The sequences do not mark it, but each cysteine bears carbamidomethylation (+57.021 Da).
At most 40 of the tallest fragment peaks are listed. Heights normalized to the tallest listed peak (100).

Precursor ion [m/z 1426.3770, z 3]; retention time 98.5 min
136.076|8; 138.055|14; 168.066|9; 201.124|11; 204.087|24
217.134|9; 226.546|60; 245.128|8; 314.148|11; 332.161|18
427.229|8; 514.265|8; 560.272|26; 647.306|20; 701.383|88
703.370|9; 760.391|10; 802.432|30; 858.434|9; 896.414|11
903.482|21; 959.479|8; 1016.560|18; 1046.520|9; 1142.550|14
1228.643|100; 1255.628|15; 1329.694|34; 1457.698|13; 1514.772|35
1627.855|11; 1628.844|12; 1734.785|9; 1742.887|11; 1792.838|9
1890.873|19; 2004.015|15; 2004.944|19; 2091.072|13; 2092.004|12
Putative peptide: VTYDDLLNAHISDYNGVISPFSLDLGQTPDLTTPTDQLK, strong
Elemental formula: C190H294N46O66
Precursor mass error: +0.7 ppm
Intensity explained: 66%
Backbone bonds with an ion: 16 of 38
Protein: Uncharacterized protein (FOMPIDRAFT_124342, S8F960)
Precursor neutral mass: 4276.109 Da
Fragment assignments:
- 136.076: Y immonium
- 201.124: b2
- 217.134: internal PF-28
- 245.128: internal PF
- 314.148: internal SPF-18
- 332.161: internal SPF
- 560.272: internal PFSLD
- 701.383: y6
- 802.432: y7
- 896.414: b16(2+)
- 903.482: y8
- 1016.560: y9
- 1142.550: b10
- 1228.643: y11
- 1255.628: b11
- 1329.694: y12
- 1457.698: b13
- 1514.772: y14
- 1627.855: y15
- 1734.785: b15
- 1742.887: y16
- 1890.873: b17

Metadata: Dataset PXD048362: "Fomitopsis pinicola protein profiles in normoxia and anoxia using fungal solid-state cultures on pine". The biological source of the sample is Fomitopsis pinicola. Proteins were digested with trypsin. Analysis was carried out on Orbitrap Exploris 480.